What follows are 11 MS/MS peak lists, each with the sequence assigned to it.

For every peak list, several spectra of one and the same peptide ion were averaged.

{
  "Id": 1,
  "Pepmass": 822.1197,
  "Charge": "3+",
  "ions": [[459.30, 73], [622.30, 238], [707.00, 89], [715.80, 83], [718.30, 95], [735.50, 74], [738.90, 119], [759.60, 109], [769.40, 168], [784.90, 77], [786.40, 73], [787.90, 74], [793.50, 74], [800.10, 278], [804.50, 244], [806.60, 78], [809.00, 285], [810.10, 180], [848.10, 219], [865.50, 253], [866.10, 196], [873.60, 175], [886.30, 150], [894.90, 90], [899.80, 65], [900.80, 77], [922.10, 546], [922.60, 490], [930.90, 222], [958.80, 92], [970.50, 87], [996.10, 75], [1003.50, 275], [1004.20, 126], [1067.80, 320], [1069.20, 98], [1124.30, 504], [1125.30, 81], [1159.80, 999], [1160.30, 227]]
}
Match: LSHEAHVAELETISVILYQLAK, probability 0.90
Modified residues: none | Taxon: Schizosaccharomyces pombe
Fragment ions:
| m/z | ion |
|---|---|
| 459.30 | y4 |
| 622.30 | y5 |
| 735.50 | y6 |
| 715.80 | b13++ |
| 759.60 | b14++ |
| 809.00 | b15++ |
| 865.50 | b16++ |
| 922.10 | b17++ |
| 1003.50 | b18++ |
| 1067.80 | b19++ |
| 1124.30 | b20++ |
| 1159.80 | b21++ |
| 707.00 | b13-H2O++ |
| 800.10 | b15-H2O++ |

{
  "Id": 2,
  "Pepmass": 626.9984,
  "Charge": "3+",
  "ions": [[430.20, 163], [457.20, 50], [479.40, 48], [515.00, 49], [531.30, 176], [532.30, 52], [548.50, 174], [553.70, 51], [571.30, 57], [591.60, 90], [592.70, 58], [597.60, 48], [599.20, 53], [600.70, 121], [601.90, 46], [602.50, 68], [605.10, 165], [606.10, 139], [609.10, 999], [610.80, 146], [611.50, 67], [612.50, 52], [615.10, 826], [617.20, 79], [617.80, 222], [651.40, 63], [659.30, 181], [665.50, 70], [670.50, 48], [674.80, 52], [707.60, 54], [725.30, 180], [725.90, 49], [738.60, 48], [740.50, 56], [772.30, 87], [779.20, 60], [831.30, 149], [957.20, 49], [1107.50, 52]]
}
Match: LSTTFTSLAGQLQTPEGK, probability 0.99
Modified residues: none | Taxon: Schizosaccharomyces pombe
Fragment ions:
| m/z | ion |
|---|---|
| 430.20 | y4 |
| 531.30 | y5 |
| 659.30 | y6 |
| 772.30 | y7 |
| 479.40 | y9++ |
| 571.30 | y11++ |
| 615.10 | y12++ |
| 665.50 | y13++ |
| 651.40 | b6 |
| 1107.50 | b11 |
| 610.80 | b12++ |
| 674.80 | b13++ |
| 725.30 | b14++ |

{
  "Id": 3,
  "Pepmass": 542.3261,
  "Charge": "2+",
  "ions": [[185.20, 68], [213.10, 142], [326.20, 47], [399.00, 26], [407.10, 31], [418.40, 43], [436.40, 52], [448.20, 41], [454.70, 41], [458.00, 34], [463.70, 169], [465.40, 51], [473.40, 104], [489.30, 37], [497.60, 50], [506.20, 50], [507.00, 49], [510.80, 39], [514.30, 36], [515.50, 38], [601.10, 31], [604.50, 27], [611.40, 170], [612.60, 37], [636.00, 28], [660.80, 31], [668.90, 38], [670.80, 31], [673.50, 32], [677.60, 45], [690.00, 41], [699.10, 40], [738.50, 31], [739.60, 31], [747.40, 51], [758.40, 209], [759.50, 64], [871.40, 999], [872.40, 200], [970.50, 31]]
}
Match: IVLFYTISK, probability 0.99
Modified residues: none | Taxon: Schizosaccharomyces pombe
Fragment ions:
| m/z | ion |
|---|---|
| 448.20 | y4 |
| 611.40 | y5 |
| 758.40 | y6 |
| 871.40 | y7 |
| 436.40 | y7++ |
| 970.50 | y8 |
| 213.10 | b2 |
| 326.20 | b3 |
| 473.40 | b4 |
| 185.20 | a2 |
| 612.60 | y5 M+1 |
| 759.50 | y6 M+1 |
| 872.40 | y7 M+1 |

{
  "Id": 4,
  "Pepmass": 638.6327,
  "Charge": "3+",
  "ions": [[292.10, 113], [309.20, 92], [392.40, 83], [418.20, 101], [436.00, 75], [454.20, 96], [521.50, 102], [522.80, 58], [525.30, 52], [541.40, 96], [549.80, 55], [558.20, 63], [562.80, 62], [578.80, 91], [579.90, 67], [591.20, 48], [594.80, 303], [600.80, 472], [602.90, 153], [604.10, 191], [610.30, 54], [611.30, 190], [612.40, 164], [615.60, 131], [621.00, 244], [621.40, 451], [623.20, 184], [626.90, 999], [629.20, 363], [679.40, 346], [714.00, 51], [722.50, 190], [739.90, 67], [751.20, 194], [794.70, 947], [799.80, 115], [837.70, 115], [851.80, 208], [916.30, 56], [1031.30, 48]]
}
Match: NPDSGSSLNTASHEVPSSK, probability 0.99
Modified residues: none | Taxon: Schizosaccharomyces pombe
Fragment ions:
| m/z | ion |
|---|---|
| 418.20 | y4 |
| 392.40 | y7++ |
| 436.00 | y8++ |
| 578.80 | y11++ |
| 722.50 | y14++ |
| 751.20 | y15++ |
| 794.70 | y16++ |
| 851.80 | y17++ |
| 600.80 | y18+++ |
| 558.20 | b6 |
| 522.80 | b11++ |
| 309.20 | b3-H2O |
| 454.20 | b5-NH3 |
| 739.90 | b15-H2O++ |

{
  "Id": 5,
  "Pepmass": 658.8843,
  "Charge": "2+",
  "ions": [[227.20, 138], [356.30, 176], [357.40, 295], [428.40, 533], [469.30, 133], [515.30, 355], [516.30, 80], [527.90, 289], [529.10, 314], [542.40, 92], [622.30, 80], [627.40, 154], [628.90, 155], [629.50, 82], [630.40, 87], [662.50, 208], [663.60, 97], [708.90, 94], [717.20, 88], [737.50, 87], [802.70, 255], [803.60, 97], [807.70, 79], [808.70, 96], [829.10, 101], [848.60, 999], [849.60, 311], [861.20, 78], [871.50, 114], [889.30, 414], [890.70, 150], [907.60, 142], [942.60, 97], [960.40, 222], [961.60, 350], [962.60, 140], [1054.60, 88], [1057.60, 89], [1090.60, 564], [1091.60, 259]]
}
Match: LLELWFSAPIK, probability 0.99
Modified residues: none | Taxon: Schizosaccharomyces pombe
Fragment ions:
| m/z | ion |
|---|---|
| 357.40 | y3 |
| 428.40 | y4 |
| 515.30 | y5 |
| 662.50 | y6 |
| 848.60 | y7 |
| 961.60 | y8 |
| 1090.60 | y9 |
| 227.20 | b2 |
| 356.30 | b3 |
| 469.30 | b4 |
| 802.70 | b6 |
| 889.30 | b7 |
| 960.40 | b8 |
| 1057.60 | b9 |
| 871.50 | b7-H2O |
| 942.60 | b8-H2O |
| 627.40 | a5 |
| 516.30 | y5 M+1 |
| 663.60 | y6 M+1 |
| 803.60 | b6 M+1 |
| 849.60 | y7 M+1 |
| 962.60 | y8 M+1 |
| 1091.60 | y9 M+1 |

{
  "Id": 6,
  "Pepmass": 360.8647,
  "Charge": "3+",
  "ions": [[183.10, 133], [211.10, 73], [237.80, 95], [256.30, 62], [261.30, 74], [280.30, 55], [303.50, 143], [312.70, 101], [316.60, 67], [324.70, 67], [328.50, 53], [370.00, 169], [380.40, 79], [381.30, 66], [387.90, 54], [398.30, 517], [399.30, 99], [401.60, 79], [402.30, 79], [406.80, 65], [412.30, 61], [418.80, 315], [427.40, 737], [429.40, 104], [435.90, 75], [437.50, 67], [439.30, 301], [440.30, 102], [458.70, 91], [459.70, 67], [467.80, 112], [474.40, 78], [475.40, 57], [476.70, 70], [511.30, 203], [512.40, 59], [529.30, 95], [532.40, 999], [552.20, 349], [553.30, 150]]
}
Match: QVDNLLHNK, probability 0.99
Modified residues: none | Taxon: Schizosaccharomyces pombe
Fragment ions:
| m/z | ion |
|---|---|
| 261.30 | y2 |
| 398.30 | y3 |
| 511.30 | y4 |
| 256.30 | y4++ |
| 312.70 | y5++ |
| 370.00 | y6++ |
| 427.40 | y7++ |
| 467.80 | b8++ or y8-H2O++ |
| 399.30 | y3 M+1 |
| 512.40 | y4 M+1 |

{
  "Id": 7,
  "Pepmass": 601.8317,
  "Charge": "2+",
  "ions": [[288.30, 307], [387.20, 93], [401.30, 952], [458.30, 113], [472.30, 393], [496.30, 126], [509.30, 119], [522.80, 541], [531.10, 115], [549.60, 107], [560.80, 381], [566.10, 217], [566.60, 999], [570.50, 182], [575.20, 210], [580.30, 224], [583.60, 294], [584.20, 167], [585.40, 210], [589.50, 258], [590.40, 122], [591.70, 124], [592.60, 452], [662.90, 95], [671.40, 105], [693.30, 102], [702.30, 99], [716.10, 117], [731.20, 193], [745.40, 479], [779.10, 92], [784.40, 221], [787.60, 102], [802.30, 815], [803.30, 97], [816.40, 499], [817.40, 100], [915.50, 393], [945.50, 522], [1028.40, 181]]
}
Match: SAVEAC(+57.02)IAILR, probability 0.99
Modified residues: carbamidomethylation on C6 | Taxon: Schizosaccharomyces pombe
Fragment ions:
| m/z | ion |
|---|---|
| 288.30 | y2 |
| 401.30 | y3 |
| 472.30 | y4 |
| 585.40 | y5 |
| 745.40 | y6 |
| 816.40 | y7 |
| 945.50 | y8 |
| 522.80 | y9++ |
| 387.20 | b4 |
| 458.30 | b5 |
| 731.20 | b7 |
| 802.30 | b8 |
| 915.50 | b9 |
| 1028.40 | b10 |
| 784.40 | b8-H2O |
| 592.60 | precursor-H2O++ |
| 803.30 | b8 M+1 |
| 817.40 | y7 M+1 |

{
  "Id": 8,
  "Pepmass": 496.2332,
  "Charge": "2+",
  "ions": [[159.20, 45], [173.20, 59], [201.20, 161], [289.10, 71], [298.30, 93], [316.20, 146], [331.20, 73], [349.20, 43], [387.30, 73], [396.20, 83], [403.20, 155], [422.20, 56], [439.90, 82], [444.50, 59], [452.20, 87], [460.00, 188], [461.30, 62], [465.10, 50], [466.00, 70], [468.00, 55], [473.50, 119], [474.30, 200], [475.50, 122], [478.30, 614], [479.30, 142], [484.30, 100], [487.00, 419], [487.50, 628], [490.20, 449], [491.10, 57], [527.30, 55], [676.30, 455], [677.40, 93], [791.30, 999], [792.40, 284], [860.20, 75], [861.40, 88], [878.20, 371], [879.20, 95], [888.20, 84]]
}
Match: ISDWSNNR, probability 0.99
Modified residues: none | Taxon: Schizosaccharomyces pombe
Fragment ions:
| m/z | ion |
|---|---|
| 289.10 | y2 |
| 403.20 | y3 |
| 490.20 | y4 |
| 676.30 | y5 |
| 791.30 | y6 |
| 396.20 | y6++ |
| 878.20 | y7 |
| 439.90 | y7++ |
| 201.20 | b2 |
| 316.20 | b3 |
| 387.30 | y6-H2O++ |
| 861.40 | y7-NH3 |
| 484.30 | b4-H2O |
| 173.20 | a2 |
| 487.50 | precursor-H2O++ |
| 159.20 | Imm-W |
| 491.10 | y4 M+1 |
| 677.40 | y5 M+1 |
| 792.40 | y6 M+1 |
| 879.20 | y7 M+1 |

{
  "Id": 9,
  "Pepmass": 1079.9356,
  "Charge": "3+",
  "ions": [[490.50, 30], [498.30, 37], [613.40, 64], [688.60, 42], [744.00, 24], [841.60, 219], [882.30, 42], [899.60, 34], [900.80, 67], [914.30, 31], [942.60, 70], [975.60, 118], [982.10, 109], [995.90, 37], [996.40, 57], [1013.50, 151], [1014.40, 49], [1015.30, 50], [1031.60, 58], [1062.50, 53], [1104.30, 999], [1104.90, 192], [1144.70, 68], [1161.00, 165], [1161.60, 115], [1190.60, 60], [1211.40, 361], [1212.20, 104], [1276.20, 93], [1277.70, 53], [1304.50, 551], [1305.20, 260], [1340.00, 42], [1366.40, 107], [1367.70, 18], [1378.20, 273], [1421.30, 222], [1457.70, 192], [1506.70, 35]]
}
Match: LLVASFGETIPFSLPLGQLSINVPPSLYHK, probability 0.90
Modified residues: none | Taxon: Schizosaccharomyces pombe
Fragment ions:
| m/z | ion |
|---|---|
| 841.60 | y7 |
| 1367.70 | y12 |
| 882.30 | y16++ |
| 982.10 | y18++ |
| 1104.30 | y20++ |
| 1161.00 | y21++ |
| 1211.40 | y22++ |
| 1276.20 | y23++ |
| 1304.50 | y24++ |
| 1378.20 | y25++ |
| 1421.30 | y26++ |
| 1506.70 | y28++ |
| 688.60 | b7 |
| 1031.60 | b10 |
| 1340.00 | b26++ |
| 613.40 | b6-H2O |
| 1013.50 | b10-H2O |
| 1457.70 | b14-H2O |
| 1014.40 | b10-H2O M+1 |

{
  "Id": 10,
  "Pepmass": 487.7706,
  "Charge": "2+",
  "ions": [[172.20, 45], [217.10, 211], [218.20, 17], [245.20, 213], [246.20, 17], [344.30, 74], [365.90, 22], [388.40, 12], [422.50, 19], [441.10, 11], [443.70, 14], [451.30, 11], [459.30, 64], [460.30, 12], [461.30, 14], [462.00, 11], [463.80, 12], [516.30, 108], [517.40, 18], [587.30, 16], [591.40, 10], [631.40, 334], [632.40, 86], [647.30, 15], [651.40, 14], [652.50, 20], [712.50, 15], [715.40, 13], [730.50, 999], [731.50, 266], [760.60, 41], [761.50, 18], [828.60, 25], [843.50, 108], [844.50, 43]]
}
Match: MLVDGAGAIK, probability 0.99
Modified residues: none | Taxon: Schizosaccharomyces pombe
Fragment ions:
| m/z | ion |
|---|---|
| 631.40 | y7 |
| 730.50 | y8 |
| 365.90 | y8++ |
| 843.50 | y9 |
| 245.20 | b2 |
| 344.30 | b3 |
| 587.30 | b6 |
| 715.40 | b8 |
| 828.60 | b9 |
| 217.10 | a2 |
| 516.30 | b5 or y6 |
| 632.40 | y7 M+1 |
| 731.50 | y8 M+1 |
| 844.50 | y9 M+1 |

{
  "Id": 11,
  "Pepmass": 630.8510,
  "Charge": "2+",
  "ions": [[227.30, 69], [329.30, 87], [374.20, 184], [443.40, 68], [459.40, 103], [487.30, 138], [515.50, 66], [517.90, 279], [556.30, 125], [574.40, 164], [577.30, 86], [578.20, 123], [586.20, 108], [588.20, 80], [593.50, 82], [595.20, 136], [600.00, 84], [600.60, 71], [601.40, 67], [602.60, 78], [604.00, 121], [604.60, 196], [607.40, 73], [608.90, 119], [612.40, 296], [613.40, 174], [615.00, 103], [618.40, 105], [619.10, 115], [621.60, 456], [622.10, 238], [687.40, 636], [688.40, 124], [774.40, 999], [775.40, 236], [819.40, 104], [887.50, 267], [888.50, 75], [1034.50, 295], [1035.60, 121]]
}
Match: ILFISPEQTGR, probability 0.90
Modified residues: none | Taxon: Schizosaccharomyces pombe
Fragment ions:
| m/z | ion |
|---|---|
| 687.40 | y6 |
| 774.40 | y7 |
| 887.50 | y8 |
| 1034.50 | y9 |
| 517.90 | y9++ |
| 227.30 | b2 |
| 374.20 | b3 |
| 487.30 | b4 |
| 574.40 | b5 |
| 443.40 | y4-H2O |
| 556.30 | b5-H2O |
| 459.40 | a4 |
| 621.60 | precursor-H2O++ |
| 688.40 | y6 M+1 |
| 775.40 | y7 M+1 |
| 888.50 | y8 M+1 |
| 1035.60 | y9 M+1 |

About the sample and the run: This sample is of Schizosaccharomyces pombe origin. Dissociation method: CID. Fragments were measured at unit resolution, so match them within 0.5 m/z.